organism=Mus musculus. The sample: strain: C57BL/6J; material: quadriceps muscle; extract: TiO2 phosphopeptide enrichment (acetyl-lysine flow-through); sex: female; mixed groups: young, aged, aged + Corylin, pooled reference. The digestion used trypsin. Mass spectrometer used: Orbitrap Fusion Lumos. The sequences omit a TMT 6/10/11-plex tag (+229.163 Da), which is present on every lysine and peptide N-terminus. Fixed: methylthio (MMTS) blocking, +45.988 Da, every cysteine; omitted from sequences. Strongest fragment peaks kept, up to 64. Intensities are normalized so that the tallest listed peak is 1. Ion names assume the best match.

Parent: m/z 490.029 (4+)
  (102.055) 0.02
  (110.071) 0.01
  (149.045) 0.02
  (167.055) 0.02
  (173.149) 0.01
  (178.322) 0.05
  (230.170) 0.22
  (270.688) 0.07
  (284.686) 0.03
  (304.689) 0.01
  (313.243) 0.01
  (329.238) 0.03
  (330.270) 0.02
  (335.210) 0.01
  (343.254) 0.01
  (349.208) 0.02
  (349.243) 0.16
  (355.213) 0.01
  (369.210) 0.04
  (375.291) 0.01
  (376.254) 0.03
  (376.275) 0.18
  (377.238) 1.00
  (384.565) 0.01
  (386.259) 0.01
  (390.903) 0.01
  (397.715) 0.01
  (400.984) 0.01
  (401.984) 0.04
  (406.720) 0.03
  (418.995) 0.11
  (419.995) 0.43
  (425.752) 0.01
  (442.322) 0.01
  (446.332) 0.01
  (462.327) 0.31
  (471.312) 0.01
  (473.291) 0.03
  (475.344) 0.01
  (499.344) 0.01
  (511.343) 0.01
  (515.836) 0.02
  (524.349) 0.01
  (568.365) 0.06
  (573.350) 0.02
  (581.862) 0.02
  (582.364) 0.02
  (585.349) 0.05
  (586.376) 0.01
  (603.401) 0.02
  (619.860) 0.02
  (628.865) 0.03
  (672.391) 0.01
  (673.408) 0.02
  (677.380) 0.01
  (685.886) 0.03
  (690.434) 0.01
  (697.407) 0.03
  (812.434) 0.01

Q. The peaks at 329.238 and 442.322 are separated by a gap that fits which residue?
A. The difference is 113.084, which corresponds to leucine or isoleucine (L/I), residue mass 113.084.

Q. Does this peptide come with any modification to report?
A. Yes, list phosphorylation on S3.

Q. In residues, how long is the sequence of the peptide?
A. Residues: 11.

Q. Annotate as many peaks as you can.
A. 102.06 is immonium E | 230.17 is tag ion | 329.24 is b1 | 376.28 is y1 | 442.32 is b2 | 511.34 is b3-H3PO4 | 515.84 is y5-NH3++ | 524.35 is y5++ | 568.37 is b4-H3PO4 | 573.35 is y6-NH3++ | 581.86 is y6++ | 582.36 is y6++ M+1 | 585.35 is b7-H3PO4++ | 586.38 is y3-NH3 | 603.40 is y3 | 628.87 is b8-H3PO4++ | 673.41 is y4-NH3 | 685.89 is b9-H3PO4++ | 690.43 is y4 | 697.41 is b5-H3PO4 | 812.43 is b6-H3PO4

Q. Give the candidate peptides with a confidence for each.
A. VLS[Phospho]GEDKSNIK (prob. 99%)

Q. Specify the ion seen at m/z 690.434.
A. The peak at m/z 690.434 is assigned to y4, which represents the last 4 residues (SNIK), charge 1+.